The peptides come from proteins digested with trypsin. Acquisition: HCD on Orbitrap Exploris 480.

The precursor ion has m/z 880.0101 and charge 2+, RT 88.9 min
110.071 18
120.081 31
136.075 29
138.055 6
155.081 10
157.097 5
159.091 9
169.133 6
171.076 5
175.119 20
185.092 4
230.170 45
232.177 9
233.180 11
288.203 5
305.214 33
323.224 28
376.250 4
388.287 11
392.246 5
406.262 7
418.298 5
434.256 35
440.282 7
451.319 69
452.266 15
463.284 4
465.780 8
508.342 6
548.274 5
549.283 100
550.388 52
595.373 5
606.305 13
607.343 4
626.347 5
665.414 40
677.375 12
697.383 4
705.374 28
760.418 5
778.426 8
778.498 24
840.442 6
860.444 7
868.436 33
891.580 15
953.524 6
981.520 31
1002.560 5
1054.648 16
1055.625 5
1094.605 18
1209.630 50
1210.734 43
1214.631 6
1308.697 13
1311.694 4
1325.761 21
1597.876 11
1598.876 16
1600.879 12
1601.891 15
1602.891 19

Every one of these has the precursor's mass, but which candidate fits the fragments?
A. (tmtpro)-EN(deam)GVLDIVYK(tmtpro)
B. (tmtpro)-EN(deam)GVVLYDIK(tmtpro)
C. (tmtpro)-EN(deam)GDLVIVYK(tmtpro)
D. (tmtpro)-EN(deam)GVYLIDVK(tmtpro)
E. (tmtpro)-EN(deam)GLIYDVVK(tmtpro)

Answer: D

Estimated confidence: 99%
Ion assignments:
m/z 136.075: imm. Y
m/z 157.097: int. GV
m/z 305.214: intact tag
m/z 406.262: a1
m/z 434.256: b1
m/z 451.319: y1
m/z 549.283: b2
m/z 550.388: y2
m/z 606.305: b3
m/z 665.414: y3
m/z 677.375: a4
m/z 705.374: b4
m/z 778.498: y4
m/z 840.442: a5
m/z 868.436: b5
m/z 891.580: y5
m/z 953.524: a6
m/z 981.520: b6
m/z 1054.648: y6
m/z 1094.605: b7
m/z 1209.630: b8
m/z 1210.734: y8
m/z 1308.697: b9
m/z 1325.761: y9